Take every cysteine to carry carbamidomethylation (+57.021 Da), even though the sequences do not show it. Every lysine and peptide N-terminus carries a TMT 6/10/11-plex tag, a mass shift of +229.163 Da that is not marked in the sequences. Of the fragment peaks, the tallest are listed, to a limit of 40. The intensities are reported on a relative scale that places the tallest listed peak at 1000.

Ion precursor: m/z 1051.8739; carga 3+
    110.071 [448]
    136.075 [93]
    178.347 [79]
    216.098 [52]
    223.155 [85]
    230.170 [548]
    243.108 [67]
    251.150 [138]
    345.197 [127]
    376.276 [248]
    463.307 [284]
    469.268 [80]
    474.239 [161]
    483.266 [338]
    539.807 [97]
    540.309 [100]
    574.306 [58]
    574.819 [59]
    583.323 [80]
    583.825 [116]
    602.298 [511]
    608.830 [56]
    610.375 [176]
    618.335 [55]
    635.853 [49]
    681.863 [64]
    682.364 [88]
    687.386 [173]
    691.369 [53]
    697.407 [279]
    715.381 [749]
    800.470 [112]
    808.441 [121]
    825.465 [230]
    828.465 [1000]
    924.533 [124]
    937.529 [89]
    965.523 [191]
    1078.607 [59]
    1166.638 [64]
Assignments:
| m/z | ion |
|---|---|
| 110.071 | immonium H |
| 136.075 | immonium Y |
| 216.098 | int SQ |
| 223.155 | y2-H2O^2 |
| 230.170 | whole tag |
| 243.108 | int NQ |
| 251.150 | int LH |
| 345.197 | b1 |
| 376.276 | y1 |
| 463.307 | y2 |
| 474.239 | b2 |
| 483.266 | b6^2 |
| 539.807 | b7^2 |
| 540.309 | b7^2 iso1 |
| 574.306 | a3 |
| 583.323 | b8^2 |
| 583.825 | y8^2 |
| 602.298 | b3 |
| 610.375 | y3 |
| 681.863 | b10-H2O^2 |
| 682.364 | b10-H2O^2 iso1 |
| 687.386 | a4 |
| 697.407 | y4 |
| 715.381 | b4 |
| 800.470 | a5 |
| 808.441 | y5-NH3 |
| 825.465 | y5 |
| 828.465 | b5 |
| 924.533 | y6 |
| 937.529 | a6 |
| 965.523 | b6 |
| 1078.607 | b7 |
| 1166.638 | y8 |
Candidates:
- DEQLLHLSSQLEDSYNQVQSFSK - 99%
Elemental formula: C132[13C]8H219N33[15N]2O47 | Intensity explained: 94% | Source protein: Golgin subfamily B member 1 (GOLGB1, Q14789) | Location: 2814-2836 | Organism: Homo sapiens | Observed mass: 3152.600 Da | Order not shown by the fragments: S9-Y15, N16-Q17

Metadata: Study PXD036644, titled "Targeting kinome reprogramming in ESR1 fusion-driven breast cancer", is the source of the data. Species listed for the study: Homo sapiens and Mus musculus. Experimental condition: material: patient-derived xenograft tumor; clinical group: ER-positive breast cancer; fraction: 05. The peptides result from digestion with trypsin. Acquired on LTQ Orbitrap with HCD.